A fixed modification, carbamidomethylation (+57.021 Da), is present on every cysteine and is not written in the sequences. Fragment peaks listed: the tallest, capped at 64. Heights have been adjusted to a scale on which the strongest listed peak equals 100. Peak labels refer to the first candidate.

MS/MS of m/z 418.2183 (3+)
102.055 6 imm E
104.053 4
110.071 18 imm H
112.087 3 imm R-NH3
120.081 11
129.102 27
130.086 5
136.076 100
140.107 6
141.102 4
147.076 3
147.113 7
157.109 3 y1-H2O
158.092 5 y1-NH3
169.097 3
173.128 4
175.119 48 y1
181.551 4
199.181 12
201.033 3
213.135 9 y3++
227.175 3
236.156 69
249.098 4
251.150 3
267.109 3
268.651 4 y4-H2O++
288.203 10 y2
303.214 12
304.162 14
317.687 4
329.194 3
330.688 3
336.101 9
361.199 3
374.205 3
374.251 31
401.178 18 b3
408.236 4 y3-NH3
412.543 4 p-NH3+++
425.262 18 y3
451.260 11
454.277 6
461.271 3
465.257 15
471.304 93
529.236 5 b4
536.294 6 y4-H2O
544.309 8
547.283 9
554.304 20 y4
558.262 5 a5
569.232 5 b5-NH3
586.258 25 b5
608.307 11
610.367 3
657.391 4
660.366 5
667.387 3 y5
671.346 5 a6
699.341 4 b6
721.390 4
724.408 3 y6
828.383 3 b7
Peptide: REDQGLEHLR (confident)
PTMs: none; Elemental formula: C51H85N19O18; Theoretical neutral mass: 1251.6320 Da; Mass error: +0.9 ppm; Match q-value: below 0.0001; Order not shown by the fragments: R1-D3

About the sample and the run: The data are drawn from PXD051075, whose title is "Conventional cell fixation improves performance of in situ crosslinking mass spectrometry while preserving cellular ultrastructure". The study covers Escherichia coli and Homo sapiens. The proteins underwent trypsin digestion. Instrument: Orbitrap Eclipse; fragmentation: HCD.